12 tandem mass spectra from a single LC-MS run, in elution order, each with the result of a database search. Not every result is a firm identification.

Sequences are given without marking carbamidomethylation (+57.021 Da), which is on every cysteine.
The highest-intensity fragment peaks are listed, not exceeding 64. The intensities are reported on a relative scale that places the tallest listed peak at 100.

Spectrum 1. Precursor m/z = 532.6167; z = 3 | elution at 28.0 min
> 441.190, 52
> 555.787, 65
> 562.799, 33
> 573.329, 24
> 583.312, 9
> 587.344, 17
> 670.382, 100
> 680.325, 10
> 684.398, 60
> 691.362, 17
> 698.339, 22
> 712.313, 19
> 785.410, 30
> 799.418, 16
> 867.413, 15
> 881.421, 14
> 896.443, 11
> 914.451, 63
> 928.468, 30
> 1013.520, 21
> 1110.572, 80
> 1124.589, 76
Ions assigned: no assignments
Sequence: not identified

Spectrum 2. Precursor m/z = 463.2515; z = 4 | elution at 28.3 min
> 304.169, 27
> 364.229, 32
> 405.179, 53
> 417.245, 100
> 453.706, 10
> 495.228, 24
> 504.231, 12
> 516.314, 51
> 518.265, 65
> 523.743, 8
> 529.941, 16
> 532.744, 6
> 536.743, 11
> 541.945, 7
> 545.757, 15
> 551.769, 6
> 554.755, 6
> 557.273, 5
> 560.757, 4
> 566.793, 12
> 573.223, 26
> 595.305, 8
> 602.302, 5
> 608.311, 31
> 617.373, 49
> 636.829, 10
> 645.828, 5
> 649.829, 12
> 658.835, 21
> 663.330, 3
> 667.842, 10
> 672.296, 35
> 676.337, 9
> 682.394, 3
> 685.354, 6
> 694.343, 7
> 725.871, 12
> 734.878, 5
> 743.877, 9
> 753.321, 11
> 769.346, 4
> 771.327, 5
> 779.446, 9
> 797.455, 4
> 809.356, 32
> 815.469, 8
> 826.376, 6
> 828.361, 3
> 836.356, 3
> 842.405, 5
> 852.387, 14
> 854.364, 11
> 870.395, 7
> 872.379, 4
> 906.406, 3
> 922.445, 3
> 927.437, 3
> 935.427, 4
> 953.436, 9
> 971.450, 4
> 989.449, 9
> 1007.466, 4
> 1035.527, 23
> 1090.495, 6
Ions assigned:
- b3, 364.229
- y3, 417.245
- y4, 516.314
- b9²⁺, 518.265
- y14³⁺, 541.945
- b10²⁺, 566.793
- b11-H2O²⁺, 608.311
- y5, 617.373
- b12-H2O²⁺, 658.835
- b12²⁺, 667.842
- y12²⁺, 694.343
- y13-H2O²⁺, 734.878
- y13²⁺, 743.877
- y7-H2O, 797.455
- y7, 815.469
- b9, 1035.527
Sequence: IIHVGERDDPTTVIER (99%)
Chemical formula: C79H132N24O27

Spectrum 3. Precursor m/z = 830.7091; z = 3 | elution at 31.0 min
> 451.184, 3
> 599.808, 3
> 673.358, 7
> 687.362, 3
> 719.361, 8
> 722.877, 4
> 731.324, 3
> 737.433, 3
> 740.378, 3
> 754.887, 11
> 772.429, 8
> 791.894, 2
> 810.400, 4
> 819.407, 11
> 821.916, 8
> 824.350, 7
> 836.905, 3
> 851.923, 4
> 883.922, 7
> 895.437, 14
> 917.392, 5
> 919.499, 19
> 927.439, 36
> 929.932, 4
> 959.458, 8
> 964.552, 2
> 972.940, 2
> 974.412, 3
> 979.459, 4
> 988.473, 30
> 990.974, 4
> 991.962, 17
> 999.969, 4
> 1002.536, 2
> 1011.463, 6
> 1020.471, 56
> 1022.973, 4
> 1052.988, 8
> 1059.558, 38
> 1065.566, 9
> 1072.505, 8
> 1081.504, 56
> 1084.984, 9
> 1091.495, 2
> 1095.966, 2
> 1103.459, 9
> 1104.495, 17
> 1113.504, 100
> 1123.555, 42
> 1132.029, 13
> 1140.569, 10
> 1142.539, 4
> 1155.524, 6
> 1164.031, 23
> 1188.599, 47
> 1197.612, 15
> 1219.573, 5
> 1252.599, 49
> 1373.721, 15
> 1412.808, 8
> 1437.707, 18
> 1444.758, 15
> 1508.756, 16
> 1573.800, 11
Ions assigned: no assignments
Sequence: unidentified

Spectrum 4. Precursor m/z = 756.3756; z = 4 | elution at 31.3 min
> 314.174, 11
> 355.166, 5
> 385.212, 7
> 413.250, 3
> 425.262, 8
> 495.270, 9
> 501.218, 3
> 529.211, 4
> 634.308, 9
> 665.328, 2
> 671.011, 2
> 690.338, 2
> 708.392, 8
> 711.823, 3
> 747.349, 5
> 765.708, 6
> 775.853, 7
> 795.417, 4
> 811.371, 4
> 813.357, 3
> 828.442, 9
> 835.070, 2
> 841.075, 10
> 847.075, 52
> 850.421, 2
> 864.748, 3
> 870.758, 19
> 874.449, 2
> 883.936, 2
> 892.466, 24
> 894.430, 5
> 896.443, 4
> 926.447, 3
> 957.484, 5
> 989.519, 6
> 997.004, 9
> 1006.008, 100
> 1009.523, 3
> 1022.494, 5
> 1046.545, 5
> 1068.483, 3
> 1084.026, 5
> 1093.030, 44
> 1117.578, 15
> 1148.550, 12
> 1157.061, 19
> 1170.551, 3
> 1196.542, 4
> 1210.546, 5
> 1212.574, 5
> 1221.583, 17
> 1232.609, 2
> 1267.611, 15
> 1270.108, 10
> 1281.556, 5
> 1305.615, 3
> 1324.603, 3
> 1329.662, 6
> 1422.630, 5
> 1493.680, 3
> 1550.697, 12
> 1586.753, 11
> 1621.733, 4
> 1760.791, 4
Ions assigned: no assignments
Sequence: not identified

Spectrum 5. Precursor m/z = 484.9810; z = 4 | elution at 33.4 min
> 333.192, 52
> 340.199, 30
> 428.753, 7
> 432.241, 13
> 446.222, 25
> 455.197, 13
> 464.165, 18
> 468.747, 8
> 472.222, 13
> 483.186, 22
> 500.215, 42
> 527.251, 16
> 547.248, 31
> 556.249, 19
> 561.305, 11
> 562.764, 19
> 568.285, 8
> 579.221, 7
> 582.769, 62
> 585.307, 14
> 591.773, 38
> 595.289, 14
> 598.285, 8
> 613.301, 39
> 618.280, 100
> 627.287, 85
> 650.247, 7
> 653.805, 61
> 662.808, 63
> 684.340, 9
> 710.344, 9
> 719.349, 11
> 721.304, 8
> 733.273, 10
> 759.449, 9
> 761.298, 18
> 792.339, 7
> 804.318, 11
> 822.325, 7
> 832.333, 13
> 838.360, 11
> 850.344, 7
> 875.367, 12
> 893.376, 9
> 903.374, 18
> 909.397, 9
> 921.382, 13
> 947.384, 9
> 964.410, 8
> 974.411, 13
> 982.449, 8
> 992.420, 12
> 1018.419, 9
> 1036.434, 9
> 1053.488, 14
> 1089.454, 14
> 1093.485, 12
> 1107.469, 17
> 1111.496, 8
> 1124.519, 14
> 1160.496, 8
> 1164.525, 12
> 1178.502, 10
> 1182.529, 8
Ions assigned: no assignments
Sequence: no peptide assigned

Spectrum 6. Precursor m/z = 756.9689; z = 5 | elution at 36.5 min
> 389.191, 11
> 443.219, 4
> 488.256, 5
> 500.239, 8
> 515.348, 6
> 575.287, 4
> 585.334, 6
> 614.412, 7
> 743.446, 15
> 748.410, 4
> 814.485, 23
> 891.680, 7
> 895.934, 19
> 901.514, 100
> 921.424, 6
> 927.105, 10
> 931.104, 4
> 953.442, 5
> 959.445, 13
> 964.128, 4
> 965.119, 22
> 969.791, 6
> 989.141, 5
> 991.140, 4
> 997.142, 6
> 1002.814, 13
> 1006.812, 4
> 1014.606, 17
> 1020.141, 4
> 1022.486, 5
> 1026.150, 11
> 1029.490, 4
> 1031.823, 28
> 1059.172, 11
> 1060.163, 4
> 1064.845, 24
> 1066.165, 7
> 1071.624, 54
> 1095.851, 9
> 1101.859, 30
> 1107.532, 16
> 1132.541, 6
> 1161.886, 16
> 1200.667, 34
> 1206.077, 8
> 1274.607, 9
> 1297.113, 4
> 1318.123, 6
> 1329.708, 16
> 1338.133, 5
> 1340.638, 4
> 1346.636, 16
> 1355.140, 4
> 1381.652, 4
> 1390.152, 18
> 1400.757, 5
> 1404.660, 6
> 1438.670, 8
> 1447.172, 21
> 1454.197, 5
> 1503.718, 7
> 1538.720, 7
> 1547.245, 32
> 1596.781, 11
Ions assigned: no assignments
Sequence: unassigned

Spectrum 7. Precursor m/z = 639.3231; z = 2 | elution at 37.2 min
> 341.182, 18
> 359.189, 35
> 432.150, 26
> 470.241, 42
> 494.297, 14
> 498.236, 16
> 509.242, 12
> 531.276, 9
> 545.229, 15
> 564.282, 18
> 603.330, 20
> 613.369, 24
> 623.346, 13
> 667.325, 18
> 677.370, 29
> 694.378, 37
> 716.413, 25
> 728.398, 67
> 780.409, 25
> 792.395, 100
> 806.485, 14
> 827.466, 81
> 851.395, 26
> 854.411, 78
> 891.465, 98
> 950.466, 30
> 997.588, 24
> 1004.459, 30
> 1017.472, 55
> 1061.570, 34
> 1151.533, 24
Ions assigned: no assignments
Sequence: no peptide assigned

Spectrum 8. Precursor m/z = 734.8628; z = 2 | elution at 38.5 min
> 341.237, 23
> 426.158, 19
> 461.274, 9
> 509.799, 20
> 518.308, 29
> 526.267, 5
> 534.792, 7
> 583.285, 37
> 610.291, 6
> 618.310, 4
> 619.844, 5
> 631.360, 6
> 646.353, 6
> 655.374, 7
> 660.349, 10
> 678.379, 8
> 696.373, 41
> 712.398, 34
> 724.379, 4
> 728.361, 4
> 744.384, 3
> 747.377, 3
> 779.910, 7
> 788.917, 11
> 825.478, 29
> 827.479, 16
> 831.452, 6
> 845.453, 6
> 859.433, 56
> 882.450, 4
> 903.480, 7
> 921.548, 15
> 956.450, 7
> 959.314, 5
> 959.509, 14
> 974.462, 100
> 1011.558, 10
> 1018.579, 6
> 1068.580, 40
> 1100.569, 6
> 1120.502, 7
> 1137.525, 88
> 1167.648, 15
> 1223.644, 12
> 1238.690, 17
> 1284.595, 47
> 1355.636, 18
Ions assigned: no assignments
Sequence: no confident match

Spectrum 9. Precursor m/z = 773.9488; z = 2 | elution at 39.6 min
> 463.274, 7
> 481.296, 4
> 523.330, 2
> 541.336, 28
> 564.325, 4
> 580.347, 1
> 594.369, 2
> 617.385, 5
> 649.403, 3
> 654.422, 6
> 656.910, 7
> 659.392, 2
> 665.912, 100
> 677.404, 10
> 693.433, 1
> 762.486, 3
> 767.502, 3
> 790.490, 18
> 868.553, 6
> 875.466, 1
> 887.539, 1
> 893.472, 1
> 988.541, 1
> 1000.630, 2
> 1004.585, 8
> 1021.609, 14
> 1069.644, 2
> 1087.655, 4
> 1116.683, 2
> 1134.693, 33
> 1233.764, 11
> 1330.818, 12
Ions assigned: no assignments
Sequence: no reliable match

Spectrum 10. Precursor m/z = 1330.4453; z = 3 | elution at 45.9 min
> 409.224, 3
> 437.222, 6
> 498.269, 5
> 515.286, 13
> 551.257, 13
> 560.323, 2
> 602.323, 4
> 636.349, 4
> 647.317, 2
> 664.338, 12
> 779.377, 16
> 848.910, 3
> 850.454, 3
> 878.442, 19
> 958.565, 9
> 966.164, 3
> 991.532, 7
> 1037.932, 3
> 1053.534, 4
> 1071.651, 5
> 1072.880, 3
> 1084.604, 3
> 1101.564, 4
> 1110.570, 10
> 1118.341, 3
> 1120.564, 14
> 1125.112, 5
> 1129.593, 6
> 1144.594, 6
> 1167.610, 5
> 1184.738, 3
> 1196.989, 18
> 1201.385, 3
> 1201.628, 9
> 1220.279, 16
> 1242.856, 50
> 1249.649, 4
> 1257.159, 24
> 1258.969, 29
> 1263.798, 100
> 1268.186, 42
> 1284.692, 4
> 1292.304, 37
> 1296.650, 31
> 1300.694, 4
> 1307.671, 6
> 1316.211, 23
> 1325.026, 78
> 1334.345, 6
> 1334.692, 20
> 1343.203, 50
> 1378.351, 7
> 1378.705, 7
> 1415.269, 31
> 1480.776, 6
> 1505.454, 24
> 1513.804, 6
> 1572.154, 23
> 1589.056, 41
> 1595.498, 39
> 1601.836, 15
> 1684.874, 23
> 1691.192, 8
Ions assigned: no assignments
Sequence: unassigned

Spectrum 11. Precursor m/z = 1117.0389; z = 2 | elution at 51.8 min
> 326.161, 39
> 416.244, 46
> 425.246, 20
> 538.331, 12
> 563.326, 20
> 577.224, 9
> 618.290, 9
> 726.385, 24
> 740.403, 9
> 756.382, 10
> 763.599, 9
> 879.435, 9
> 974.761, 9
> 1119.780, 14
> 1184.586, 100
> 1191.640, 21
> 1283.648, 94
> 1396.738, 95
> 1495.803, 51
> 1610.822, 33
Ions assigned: no assignments
Sequence: none found

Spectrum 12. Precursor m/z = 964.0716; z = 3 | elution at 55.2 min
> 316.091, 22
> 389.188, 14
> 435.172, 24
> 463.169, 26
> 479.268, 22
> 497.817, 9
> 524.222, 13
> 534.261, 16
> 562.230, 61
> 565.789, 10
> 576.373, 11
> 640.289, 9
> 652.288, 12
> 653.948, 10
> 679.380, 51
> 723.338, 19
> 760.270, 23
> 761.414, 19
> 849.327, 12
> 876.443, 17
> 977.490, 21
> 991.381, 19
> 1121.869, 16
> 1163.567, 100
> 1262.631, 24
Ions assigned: no assignments
Sequence: unknown

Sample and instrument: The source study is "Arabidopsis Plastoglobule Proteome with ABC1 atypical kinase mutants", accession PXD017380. The sample material stems from Arabidopsis thaliana. Digestion enzyme: trypsin. Instrument: Q Exactive.